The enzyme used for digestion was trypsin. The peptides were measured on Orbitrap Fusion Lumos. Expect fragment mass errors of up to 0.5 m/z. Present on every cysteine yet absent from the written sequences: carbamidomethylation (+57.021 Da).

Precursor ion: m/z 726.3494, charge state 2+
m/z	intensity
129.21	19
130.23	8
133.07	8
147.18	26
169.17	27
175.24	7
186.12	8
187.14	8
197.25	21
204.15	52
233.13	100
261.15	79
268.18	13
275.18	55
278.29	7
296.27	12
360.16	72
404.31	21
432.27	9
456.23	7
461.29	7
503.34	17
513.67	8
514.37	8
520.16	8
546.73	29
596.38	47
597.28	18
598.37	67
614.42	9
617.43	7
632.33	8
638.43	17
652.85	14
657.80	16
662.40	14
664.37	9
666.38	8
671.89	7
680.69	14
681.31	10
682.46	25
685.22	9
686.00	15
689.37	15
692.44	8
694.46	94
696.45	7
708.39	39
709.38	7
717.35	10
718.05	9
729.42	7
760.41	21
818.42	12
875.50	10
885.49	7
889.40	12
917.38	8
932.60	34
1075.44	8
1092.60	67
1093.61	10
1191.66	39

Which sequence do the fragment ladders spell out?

The precursor ion (m/z 726.3494, charge 2+) has a neutral mass of 1450.684 Da.

y series, C-terminal residue first, counted from water plus a proton (19.018):
y1 147.18: +128.16 = K/Q
y2 204.15: +56.97 = G
y3 275.18: +71.03 = A
y4 404.31: +129.13 = E
y5 503.34: +99.03 = V
y6 632.33: +128.99 = E
y7 760.41: +128.08 = K/Q
y8 875.50: +115.09 = D
y9 932.60: +57.10 = G
y10 1092.60: +160.00 = C(+57.02)
y11 1191.66: +99.06 = V
Whole peptide (MH+) minus the last y ion: 260.03 = tentatively E + M, or F + L/I, or L/I + M(+15.99), or P + Y, order unknown

b-ion series, N-terminus onward, starting at 1.007 (a proton):
b2 261.15: +260.14 = tentatively E + M, or F + L/I, or L/I + M(+15.99), or P + Y, order unknown
b3 360.16: +99.01 = V
b4 520.16: +160.00 = C(+57.02)
b6 692.44: +172.28 = tentatively A + T, or D + G, order unknown

Combined: [gap 260.14]VCGD(K/Q)EVEAG(K/Q). These steps give only the mass of each gap.

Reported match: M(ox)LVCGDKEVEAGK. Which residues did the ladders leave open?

Gap 260.14 -> M(ox)L (260.119)
Whole peptide: calculated 1450.680 Da, measured 1450.684.

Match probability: 99%
Peak annotations:
233.13,a2
261.15,b2
360.16,b3
1092.60,y10
275.18,y3
204.15,y2
596.38,y11(2+)
1191.66,y11
932.60,y9
546.73,y10(2+)
147.18,y1
404.31,y4
760.41,y7
129.21,y1-18
503.34,y5
652.85,y12(2+)
717.35,precursor-18(2+)
1093.61,y10+i
875.50,y8
664.37,a6
614.42,y6-18
186.12,y2-18
692.44,b6
520.16,b4
632.33,y6
1075.44,y10-17